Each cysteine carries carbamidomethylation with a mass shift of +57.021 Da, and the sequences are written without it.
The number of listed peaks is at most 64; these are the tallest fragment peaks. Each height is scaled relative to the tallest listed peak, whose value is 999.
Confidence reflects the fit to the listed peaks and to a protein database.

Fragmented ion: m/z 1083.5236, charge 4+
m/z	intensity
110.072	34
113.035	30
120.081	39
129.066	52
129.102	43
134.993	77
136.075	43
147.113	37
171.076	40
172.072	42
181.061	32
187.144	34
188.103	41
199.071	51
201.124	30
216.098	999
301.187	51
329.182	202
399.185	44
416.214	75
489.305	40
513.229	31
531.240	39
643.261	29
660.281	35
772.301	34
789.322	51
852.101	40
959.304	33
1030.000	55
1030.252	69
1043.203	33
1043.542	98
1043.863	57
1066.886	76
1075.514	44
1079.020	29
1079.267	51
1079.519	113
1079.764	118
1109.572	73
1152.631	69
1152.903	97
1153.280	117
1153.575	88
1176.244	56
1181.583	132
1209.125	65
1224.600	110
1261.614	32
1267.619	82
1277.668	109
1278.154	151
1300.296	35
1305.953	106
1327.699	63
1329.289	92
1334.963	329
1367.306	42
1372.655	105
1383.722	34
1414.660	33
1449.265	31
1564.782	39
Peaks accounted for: 147.113 is y1 +K, 489.305 is y5, 1209.125 is y22++, 1277.668 is y23++ +H, 852.101 is y23+++, 1383.722 is y25++ +LV, 1449.265 is y26++ +M, 1043.203 is y28+++ +TE, 1066.886 is y29+++ +A, 1109.572 is y30+++ +Q, 1181.583 is y32+++ +SE, 1224.600 is y33+++ +E, 1267.619 is y34+++ +E, 1305.953 is y35+++ +D, 1334.963 is y36+++ +S, 1372.655 is y37+++ +I, 216.098 is b2 +TN, 329.182 is b3 +I, 416.214 is b4 +S, 531.240 is b5 +D, 660.281 is b6 +E, 789.322 is b7 +E, 129.102 is y1-H2O, 201.124 is y4-NH3++, 1043.542 is y19-H2O++, 199.071 is b2-NH3, 399.185 is b4-NH3, 513.229 is b5-H2O, 643.261 is b6-NH3, 772.301 is b7-NH3, 188.103 is a2, 301.187 is a3, 1079.020 is precursor-H2O++++, 1079.267 is precursor-NH3++++, 110.072 is immonium H, 1079.519 is precursor-NH3++++ iso1, 1079.764 is precursor-NH3++++ iso2
First choice: TNISDEESEQATEMLVHNAQNLMQSVKETVREAEAASIK, 90%
PTMs: none
Precursor mass error: -0.9 ppm
Matched intensity: 70%
Backbone bonds with an ion: 15 of 38
Measured neutral mass: 4330.065 Da

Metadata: The sample was obtained from Homo sapiens. Cleavage enzyme: trypsin. Fragmentation by HCD.